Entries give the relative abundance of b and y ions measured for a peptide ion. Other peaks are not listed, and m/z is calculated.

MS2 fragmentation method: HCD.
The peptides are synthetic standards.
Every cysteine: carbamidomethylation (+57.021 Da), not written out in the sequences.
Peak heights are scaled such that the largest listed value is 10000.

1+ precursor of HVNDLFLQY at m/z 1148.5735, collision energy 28
<237.135, 2433> b2+
<310.140, 430> y2+
<351.178, 1010> b3+
<423.224, 422> y3+
<466.204, 4575> b4+
<570.292, 253> y4+
<579.289, 6831> b5+
<683.376, 83> y5+
<726.357, 10000> b6+
<798.403, 57> y6+
<839.441, 8506> b7+
<912.446, 307> y7+
<967.500, 7095> b8+
<1011.515, 107> y8+

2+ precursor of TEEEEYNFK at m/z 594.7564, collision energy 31
<147.113, 998> y1+
<231.098, 8403> b2+
<294.181, 2515> y2+
<360.140, 986> b3+
<408.224, 2617> y3+
<489.183, 267> b4+
<571.287, 3311> y4+
<618.225, 123> b5+
<700.330, 2996> y5+
<829.373, 3875> y6+
<958.415, 10000> y7+
<1087.458, 903> y8+

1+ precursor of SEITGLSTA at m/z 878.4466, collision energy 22
<191.103, 146> y2+
<217.082, 174> b2+
<278.135, 339> y3+
<330.166, 724> b3+
<391.219, 308> y4+
<431.214, 839> b4+
<448.240, 1621> y5+
<488.235, 3032> b5+
<549.288, 3804> y6+
<601.319, 10000> b6+
<662.372, 1370> y7+
<688.351, 5288> b7+
<789.399, 2283> b8+

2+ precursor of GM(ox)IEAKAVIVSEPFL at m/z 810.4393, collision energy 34
<132.102, 159> y1+
<205.064, 2075> b2+
<279.170, 4924> y2+
<318.148, 820> b3+
<376.223, 10000> y3+
<408.718, 259> b8++
<447.191, 735> b4+
<465.260, 237> b9++
<505.266, 196> y4+
<514.794, 67> b10++
<518.228, 1110> b5+
<558.310, 83> b11++
<646.323, 481> b6+
<717.360, 1390> b7+
<816.428, 2211> b8+
<929.512, 1387> b9+
<1028.581, 568> b10+
<1115.613, 139> b11+
<1244.656, 403> b12+

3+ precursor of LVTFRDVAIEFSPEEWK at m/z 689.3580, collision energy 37
<147.113, 3093> y1+
<213.160, 2231> b2+
<333.192, 4387> y2+
<344.669, 2313> y5++
<462.235, 2280> y3+
<591.277, 1065> y4+
<688.330, 8433> y5+
<732.404, 2308> b6+
<775.362, 3657> y6+
<831.472, 2311> b7+
<902.509, 10000> b8+
<922.430, 3496> y7+
<927.457, 1887> y15++
<1015.594, 1763> b9+
<1051.473, 1813> y8+
<1144.636, 3462> b10+
<1164.557, 1112> y9+

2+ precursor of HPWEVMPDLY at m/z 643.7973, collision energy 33
<182.081, 10000> y1+
<235.119, 7002> b2+
<295.165, 4529> y2+
<507.245, 3462> y4+
<550.241, 1102> b4+
<649.309, 4280> b5+
<780.350, 7983> b6+
<992.429, 7783> b8+
<1105.514, 1012> b9+